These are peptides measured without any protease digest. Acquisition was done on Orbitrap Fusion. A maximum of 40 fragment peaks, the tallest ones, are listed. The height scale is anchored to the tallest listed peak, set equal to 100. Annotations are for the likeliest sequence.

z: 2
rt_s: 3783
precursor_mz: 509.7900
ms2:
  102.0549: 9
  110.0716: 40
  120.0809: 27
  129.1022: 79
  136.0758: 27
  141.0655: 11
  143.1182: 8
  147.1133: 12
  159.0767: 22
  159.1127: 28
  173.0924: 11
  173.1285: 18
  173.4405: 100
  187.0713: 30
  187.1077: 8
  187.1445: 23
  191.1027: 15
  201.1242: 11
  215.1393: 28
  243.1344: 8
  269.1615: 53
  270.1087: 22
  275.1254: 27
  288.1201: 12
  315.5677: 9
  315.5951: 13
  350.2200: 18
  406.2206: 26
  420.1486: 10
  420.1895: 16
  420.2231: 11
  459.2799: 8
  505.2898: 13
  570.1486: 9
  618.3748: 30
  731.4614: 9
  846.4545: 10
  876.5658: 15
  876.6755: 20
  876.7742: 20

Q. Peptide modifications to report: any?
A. No, there is none to report.

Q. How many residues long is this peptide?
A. Length: 9 residues.

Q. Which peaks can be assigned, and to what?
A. 269.16 -> y2 +HI | 406.22 -> y3 +H | 505.29 -> y4 +V | 618.37 -> y5 +I | 731.46 -> y6 +L | 187.07 -> b2 +GE | 288.12 -> b3 +T | 270.11 -> b3-H2O | 159.08 -> a2 | 350.22 -> internal IVH | 102.05 -> Imm-E | 110.07 -> Imm-H

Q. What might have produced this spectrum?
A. GETLIVHHI [confident]

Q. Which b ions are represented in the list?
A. b2 and b3.